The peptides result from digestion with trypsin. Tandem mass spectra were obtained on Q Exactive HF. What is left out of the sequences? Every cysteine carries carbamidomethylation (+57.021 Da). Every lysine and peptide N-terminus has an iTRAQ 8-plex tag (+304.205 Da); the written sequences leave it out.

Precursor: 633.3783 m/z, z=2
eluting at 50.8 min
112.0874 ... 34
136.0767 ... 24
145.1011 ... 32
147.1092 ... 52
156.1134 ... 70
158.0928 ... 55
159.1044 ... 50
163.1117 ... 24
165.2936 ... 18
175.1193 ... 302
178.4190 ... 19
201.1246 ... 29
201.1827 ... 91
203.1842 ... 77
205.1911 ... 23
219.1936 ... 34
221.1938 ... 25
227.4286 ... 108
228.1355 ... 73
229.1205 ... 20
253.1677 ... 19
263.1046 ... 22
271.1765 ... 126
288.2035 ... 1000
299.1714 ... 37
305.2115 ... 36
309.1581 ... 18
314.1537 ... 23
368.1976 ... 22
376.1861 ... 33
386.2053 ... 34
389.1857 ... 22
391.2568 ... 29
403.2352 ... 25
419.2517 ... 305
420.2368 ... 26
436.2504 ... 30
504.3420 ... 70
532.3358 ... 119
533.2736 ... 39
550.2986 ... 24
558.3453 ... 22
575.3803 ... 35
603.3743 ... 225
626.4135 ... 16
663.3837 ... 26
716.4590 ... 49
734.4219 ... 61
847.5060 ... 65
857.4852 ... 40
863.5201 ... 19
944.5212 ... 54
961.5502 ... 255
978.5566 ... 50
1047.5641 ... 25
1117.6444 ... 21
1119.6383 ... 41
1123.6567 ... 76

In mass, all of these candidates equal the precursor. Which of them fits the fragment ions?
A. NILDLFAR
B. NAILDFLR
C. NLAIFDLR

Final answer: C, NLAIFDLR.

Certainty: high
Marked peaks:
ion	m/z
immonium R-NH3	112.0874
y1-NH3	158.0928
y1	175.1193
internal DL-CO	201.1246
internal DL	229.1205
internal FD	263.1046
y2-NH3	271.1765
y2	288.2035
intact tag	305.2115
internal IFD	376.1861
y3-NH3	386.2053
a1	391.2568
y3	403.2352
b1	419.2517
a2	504.3420
b2	532.3358
y4-NH3	533.2736
y4	550.2986
a3	575.3803
b3	603.3743
y5	663.3837
b4	716.4590
y6	734.4219
y7	847.5060
b5	863.5201
b6	978.5566